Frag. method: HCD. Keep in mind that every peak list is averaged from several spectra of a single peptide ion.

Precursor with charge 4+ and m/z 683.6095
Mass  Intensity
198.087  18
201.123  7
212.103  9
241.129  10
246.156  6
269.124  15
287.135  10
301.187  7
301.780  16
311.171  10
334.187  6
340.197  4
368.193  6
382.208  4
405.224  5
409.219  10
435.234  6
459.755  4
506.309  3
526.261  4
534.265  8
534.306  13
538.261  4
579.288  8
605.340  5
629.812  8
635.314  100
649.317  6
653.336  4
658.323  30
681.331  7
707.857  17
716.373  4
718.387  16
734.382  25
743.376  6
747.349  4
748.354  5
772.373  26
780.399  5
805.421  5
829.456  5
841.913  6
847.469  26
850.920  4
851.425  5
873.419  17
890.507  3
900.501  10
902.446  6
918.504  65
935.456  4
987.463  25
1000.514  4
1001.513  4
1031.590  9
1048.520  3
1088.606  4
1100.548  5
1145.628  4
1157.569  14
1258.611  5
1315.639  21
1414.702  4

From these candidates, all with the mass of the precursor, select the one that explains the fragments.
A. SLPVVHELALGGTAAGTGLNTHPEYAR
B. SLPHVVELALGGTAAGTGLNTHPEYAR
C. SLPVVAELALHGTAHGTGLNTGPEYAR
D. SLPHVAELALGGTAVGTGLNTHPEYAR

Best fit: D
The counts of b and y ions that match are 16 for A, 18 for B, 6 for C and 29 for D.

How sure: confident
Fragment ions: 635.31 y5, 918.50 b9, 658.32 y12 2+, 847.47 b8, 772.37 y6, 987.46 y8, 734.38 b7, 1315.64 y12, 707.86 y13 2+, 873.42 y7, 1157.57 y10, 534.31 b5, 409.22 y3, 900.50 b9-H2O, 287.14 int GGTA, 1031.59 b10, 534.27 int PHVAE, 579.29 y10 2+, 629.81 y11 2+, 201.12 b2, 334.19 int PHV, 841.91 y17-H2O 2+, 649.32 y12-H2O 2+, 435.23 b4, 743.38 y14 2+, 246.16 y2, 851.43 y17 2+ isotope, 605.34 b6, 405.22 int PHVA, 1258.61 y11, 1100.55 y9, 459.76 b9 2+, 850.92 y17 2+, 716.37 b7-H2O, 1414.70 y13, 538.26 y4, 1088.61 b11, 1145.63 b12, 506.31 a5, 890.51 a9